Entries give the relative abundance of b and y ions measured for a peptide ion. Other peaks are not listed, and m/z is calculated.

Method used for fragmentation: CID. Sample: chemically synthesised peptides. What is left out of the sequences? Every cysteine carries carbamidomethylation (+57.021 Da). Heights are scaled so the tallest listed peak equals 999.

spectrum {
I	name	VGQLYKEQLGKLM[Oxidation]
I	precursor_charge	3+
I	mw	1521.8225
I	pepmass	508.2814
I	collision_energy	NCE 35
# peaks
157.097 <30> [b2],
166.053 <10> [y1],
279.137 <30> [y2],
285.156 <250> [b3],
289.173 <40> [y5++],
345.203 <10> [b6++],
353.202 <50> [y6++],
398.240 <180> [b4],
407.232 <20> [y3],
409.724 <50> [b7++],
417.723 <60> [y7++],
464.254 <549> [y4],
473.753 <150> [b8++],
481.771 <210> [y8++],
530.295 <130> [b9++],
561.303 <120> [b5],
563.302 <999> [y9++],
577.338 <240> [y5],
619.844 <929> [y10++],
679.396 <30> [b12++],
683.874 <370> [y11++],
689.398 <30> [b6],
705.396 <50> [y6],
712.384 <939> [y12++],
818.441 <50> [b7],
834.439 <20> [y7],
946.499 <40> [b8]
}

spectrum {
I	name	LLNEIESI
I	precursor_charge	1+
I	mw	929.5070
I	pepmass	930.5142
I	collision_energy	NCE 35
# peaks
341.218 <60> [b3],
348.177 <10> [y3],
461.261 <30> [y4],
470.261 <609> [b4],
583.345 <829> [b5],
590.303 <50> [y5],
704.346 <160> [y6],
712.388 <999> [b6],
799.420 <959> [b7],
817.430 <100> [y7]
}

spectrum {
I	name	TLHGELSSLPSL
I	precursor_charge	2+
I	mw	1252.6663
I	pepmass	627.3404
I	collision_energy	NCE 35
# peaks
219.134 <30> [y2],
316.187 <719> [y3],
429.271 <50> [y4],
469.751 <20> [b9++],
516.303 <10> [y5],
518.277 <60> [b10++],
538.262 <30> [b5],
561.793 <110> [b11++],
603.335 <30> [y6],
651.346 <50> [b6],
716.419 <20> [y7],
738.378 <40> [b7],
825.410 <50> [b8],
902.483 <20> [y9],
938.494 <999> [b9]
}